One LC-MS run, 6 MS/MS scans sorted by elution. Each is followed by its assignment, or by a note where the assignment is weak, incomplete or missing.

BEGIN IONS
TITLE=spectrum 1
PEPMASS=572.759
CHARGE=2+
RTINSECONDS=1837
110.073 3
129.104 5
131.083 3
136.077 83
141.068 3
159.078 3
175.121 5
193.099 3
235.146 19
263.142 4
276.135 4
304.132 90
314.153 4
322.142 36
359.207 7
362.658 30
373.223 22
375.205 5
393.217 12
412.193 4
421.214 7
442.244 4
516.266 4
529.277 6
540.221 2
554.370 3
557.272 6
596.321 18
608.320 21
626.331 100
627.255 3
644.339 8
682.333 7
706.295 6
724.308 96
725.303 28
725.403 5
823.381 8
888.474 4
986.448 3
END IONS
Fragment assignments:
y1 +R 175.121
imm. Y 136.077
Candidates, best first:
1) (carb)-NYVKN(deam)C(cam)FR | 0.25
2) (carb)-N(deam)YVKNC(cam)FR | 0.10

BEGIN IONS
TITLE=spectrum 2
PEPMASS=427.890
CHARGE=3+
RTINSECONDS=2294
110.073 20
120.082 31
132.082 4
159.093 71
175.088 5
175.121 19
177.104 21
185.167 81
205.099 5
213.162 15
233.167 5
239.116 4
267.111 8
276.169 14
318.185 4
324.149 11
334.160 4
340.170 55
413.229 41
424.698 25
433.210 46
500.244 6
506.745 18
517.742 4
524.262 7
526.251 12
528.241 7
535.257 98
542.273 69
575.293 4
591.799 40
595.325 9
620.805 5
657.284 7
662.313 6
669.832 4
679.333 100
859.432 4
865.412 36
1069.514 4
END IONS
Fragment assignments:
y1 +R 175.121
y2 +T 276.169
y3 +H 413.229
y4 +E 542.273
y5 +H 679.333
y5^2 340.170
y6 +W 865.412
y6^2 433.210
y7^2 +F 506.745
y8 +G 1069.514
y8^2 535.257
y9^2 +L 591.799
b2 +VL 213.162
y4-18 524.262
y5-17 662.313
y6-17^2 424.698
y8-18^2 526.251
a2 185.167
internal-GF-28 177.104
internal-GF 205.099
internal-HT 239.116
internal-HE 267.111
internal-LGF 318.185
internal-WH 324.149
internal-FW 334.160
internal-GFWH 528.241
imm. H 110.073
imm. F 120.082
imm. W 159.093
Candidates, best first:
1) VLGFWHEHTR | 0.98
Modifications: none
Chemical formula: C60H84N18O14
Bond coverage: 9 of 9

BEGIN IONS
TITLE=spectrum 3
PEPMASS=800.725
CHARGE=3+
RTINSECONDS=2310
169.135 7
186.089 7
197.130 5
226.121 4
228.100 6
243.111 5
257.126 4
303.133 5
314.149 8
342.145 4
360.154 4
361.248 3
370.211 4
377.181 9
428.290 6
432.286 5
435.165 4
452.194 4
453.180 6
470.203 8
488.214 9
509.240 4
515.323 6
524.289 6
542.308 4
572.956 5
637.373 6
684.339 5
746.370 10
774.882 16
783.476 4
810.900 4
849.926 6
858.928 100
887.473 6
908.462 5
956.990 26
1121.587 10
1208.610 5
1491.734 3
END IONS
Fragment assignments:
y4 428.290
y5 +S 515.323
y8 +GWE 887.473
y10 +PH 1121.587
y11 +S 1208.610
y14 +PGE 1491.734
y14^2 746.370
y15^2 +G 774.882
y17^2 +PA 858.928
y18^2 +V 908.462
y19^2 +P 956.990
b4 303.133
b5 +G 360.154
b6 +Q 488.214
b8 +PV 684.339
y17-18^2 849.926
b3-18 228.100
b5-18 342.145
b6-18 470.203
internal-PV-28 169.135
internal-GQ 186.089
internal-PV 197.130
internal-QP 226.121
internal-GGQ 243.111
internal-AGGQ 314.149
internal-PAGPGE 509.240
Candidates, best first:
1) SSAGGQPVPAGPGESPHGWESPALK | 0.99
Modifications: none
Chemical formula: C105H158N30O35
Bond coverage: 12 of 24

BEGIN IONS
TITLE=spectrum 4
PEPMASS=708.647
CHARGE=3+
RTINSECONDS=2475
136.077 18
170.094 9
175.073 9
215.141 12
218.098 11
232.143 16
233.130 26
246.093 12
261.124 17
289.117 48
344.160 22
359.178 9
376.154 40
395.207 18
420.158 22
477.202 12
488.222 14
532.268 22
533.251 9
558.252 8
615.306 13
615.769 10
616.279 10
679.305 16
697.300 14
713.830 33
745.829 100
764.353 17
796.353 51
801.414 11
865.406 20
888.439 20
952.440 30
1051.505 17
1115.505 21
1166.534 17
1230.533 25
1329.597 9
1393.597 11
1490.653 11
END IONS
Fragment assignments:
y2 +GR 232.143
y3 +Y 395.207
y4 +H 532.268
y5 +M(ox) 679.305
y7 +SV 865.406
y8 +S 952.440
y9 +Y 1115.505
y9^2 558.252
y10 +D 1230.533
y10^2 615.769
y11 +Y 1393.597
y11^2 697.300
y12 +P 1490.653
y12^2 745.829
y13^2 +T 796.353
b2 +SS 175.073
b3 +N 289.117
b4 +M 420.158
y5-64 615.306
y8-64 888.439
y9-64 1051.505
y10-64 1166.534
y11-64 1329.597
y12-64^2 713.830
y13-64^2 764.353
b6-18 616.279
a3 261.124
internal-LT 215.141
internal-NM-28 218.098
internal-NM 246.093
internal-NML 359.178
internal-PYD 376.154
internal-TPYD 477.202
imm. Y 136.077
Candidates, best first:
1) SSNMLTPYDYSSVM(ox)HYGR | 0.99
Modifications: oxidation on M14
Chemical formula: C91H134N24O31S2
Bond coverage: 14 of 17

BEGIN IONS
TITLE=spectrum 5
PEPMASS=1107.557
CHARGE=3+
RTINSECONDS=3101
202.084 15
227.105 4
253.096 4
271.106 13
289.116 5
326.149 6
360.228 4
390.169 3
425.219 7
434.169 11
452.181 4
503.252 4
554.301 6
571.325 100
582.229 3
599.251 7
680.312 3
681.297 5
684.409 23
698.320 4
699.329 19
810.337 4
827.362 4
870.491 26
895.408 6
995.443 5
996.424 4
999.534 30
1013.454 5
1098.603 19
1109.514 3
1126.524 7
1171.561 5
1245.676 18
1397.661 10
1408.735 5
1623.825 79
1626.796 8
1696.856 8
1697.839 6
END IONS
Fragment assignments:
y3 +NVK 360.228
y5 +PN 571.325
y6 +I 684.409
y7 +W 870.491
y8 +E 999.534
y9 +V 1098.603
y10 +F 1245.676
y5-17 554.301
internal-PNN 326.149
internal-PNNV 425.219
Candidates, best first:
1) TKEVDQQLLSVQTRN(deam)SSC(cam)FVEWIPNNVK | 0.30
2) TKEVDQ(deam)QLLSVQTRNSSC(cam)FVEWIPNNVK | 0.20
3) TKEVDQQLLSVQ(deam)TRNSSC(cam)FVEWIPNNVK | 0.15
4) TKEVDQQ(deam)LLSVQTRNSSC(cam)FVEWIPNNVK | 0.15

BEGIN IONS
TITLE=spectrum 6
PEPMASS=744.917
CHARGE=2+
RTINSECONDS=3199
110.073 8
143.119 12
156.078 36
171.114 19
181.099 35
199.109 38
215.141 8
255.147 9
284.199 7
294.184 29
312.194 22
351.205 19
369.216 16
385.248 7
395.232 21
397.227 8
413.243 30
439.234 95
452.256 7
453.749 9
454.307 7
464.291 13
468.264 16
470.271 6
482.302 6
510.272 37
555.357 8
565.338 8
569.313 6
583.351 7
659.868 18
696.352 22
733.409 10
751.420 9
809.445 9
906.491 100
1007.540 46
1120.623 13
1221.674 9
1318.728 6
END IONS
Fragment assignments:
y1 +H 156.078
y2 +V 255.147
y4 +PS 439.234
y5 +A 510.272
y6 +W 696.352
y7 +L 809.445
y8 +P 906.491
y8^2 453.749
y9 +T 1007.540
y10 +I 1120.623
y11 +T 1221.674
y12 +P 1318.728
y12^2 659.868
b2 +GL 171.114
b4 +PT 369.216
b5 +I 482.302
b6 +T 583.351
b4-18 351.205
b5-18 464.291
b6-18 565.338
a2 143.119
a5 454.307
a6 555.357
internal-PT-18 181.099
internal-PT 199.109
internal-TI 215.141
internal-LPT-18 294.184
internal-LPT 312.194
internal-PLW 397.227
internal-PTIT 413.243
internal-PLWA 468.264
imm. H 110.073
Candidates, best first:
1) GLPTITPLWAPSVH | 0.99
Modifications: none
Chemical formula: C71H109N17O18
Bond coverage: 11 of 13

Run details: Sample organism: Homo sapiens. Method used for fragmentation: HCD.